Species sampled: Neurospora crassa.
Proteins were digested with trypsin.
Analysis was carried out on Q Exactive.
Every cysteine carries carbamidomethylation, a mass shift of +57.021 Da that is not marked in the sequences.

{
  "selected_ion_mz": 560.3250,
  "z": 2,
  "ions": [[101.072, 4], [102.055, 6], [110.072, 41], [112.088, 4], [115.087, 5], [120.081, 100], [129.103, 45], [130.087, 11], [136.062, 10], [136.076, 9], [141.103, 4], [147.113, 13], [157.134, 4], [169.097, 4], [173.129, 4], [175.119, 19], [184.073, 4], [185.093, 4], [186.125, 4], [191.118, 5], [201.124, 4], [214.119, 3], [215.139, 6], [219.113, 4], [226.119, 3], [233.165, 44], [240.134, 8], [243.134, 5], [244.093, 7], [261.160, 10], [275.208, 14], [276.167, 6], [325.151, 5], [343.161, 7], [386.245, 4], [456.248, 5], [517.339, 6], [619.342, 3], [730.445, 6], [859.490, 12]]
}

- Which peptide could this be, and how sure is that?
  FLENVLEKK
How sure: 0.99

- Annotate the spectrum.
  120.081 = imm F; 129.103 = y1-18; 233.165 = a2; 275.208 = y2; 147.113 = y1; 859.490 = y7; 130.087 = y1-17; 261.160 = b2; 343.161 = int ENV; 244.093 = int EN; 517.339 = y4; 102.055 = imm E; 730.445 = y6; 215.139 = int LE-28; 243.134 = int LE; 456.248 = int LENV; 325.151 = int ENV-18; 186.125 = int NV-28; 214.119 = int NV